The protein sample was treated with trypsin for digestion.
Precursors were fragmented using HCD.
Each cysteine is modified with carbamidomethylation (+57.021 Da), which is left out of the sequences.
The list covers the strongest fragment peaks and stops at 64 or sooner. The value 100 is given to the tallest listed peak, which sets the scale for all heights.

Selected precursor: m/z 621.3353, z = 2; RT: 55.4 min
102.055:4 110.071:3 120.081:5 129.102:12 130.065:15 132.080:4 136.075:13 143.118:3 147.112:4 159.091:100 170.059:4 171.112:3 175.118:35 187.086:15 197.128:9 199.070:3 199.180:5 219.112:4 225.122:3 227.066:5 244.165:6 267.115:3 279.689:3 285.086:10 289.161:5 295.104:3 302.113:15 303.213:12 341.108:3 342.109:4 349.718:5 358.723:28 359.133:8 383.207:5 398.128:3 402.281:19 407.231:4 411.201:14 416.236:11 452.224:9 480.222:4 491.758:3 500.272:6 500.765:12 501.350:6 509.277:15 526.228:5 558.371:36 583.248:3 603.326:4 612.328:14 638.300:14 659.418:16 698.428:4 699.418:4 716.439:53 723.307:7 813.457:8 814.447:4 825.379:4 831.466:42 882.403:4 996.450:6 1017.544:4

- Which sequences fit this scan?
  (-17.03)-QLWDGTGVVKR
How sure: 99%
Not ruled out: none

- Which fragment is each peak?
  159.091 is imm. W | 175.118 is y(1) | 197.128 is a(2) | 225.122 is b(2) | 279.689 is y(5)(2+) | 302.113 is WD internal | 303.213 is y(2) | 349.718 is y(7)-H2O(2+) | 358.723 is y(7)(2+) | 359.133 is WDG internal | 383.207 is a(3) | 402.281 is y(3) | 407.231 is y(8)-H2O(2+) | 411.201 is b(3) | 416.236 is y(8)(2+) | 500.272 is y(9)-H2O(2+) | 500.765 is y(9)-NH3(2+) | 501.350 is y(4) | 509.277 is y(9)(2+) | 526.228 is b(4) | 558.371 is y(5) | 583.248 is b(5) | 612.328 is precursor-H2O(2+) | 659.418 is y(6) | 698.428 is y(7)-H2O | 699.418 is y(7)-NH3 | 716.439 is y(7) | 723.307 is b(7)-H2O | 813.457 is y(8)-H2O | 814.447 is y(8)-NH3 | 831.466 is y(8) | 1017.544 is y(9)

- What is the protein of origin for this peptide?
  L-amino-acid oxidase (IL4I1, Q96RQ9), residues 433 to 443.

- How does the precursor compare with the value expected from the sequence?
  Error -0.3 ppm vs. calculated m/z 621.3355.

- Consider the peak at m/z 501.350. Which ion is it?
  m/z 501.350 is due to y(4), that is, the last 4 residues (VVKR), charge 1+.